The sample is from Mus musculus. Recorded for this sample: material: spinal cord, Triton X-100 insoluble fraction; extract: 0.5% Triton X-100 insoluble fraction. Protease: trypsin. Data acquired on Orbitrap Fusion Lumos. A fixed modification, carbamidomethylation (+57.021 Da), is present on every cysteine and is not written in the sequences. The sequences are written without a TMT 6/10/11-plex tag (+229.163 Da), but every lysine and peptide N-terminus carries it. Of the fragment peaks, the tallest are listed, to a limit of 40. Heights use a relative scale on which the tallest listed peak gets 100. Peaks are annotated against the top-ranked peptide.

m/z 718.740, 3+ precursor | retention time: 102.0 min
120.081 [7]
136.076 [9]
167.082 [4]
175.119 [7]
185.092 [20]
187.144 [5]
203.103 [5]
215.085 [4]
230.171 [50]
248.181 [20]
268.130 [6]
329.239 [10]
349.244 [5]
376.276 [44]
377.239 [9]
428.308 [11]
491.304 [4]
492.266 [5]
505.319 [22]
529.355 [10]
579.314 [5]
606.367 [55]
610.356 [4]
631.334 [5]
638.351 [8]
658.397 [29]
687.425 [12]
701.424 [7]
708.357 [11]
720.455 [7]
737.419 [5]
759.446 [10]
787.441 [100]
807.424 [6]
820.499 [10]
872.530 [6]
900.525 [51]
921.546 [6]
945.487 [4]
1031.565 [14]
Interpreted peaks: 376.276 (y1 +K) | 505.319 (y2 +E) | 606.367 (y3 +T) | 820.499 (y5 +TI) | 921.546 (y6 +T) | 329.239 (b1 +V) | 428.308 (b2 +V) | 529.355 (b3 +T) | 658.397 (b4 +E) | 787.441 (b5 +E) | 900.525 (b6 +I) | 1031.565 (b7 +M) | 759.446 (a5) | 872.530 (a6) | 185.092 (internal-TT-H2O) | 203.103 (internal-TT) | 230.171 (whole tag)
Sequence: VVTEEIMTTTTITEK - very high
Mods: only the fixed ones | Share of listed intensity explained: 74% | Backbone bonds with an ion: 12 of 14 | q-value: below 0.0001 | Order not fixed by the main ion series: T11-I12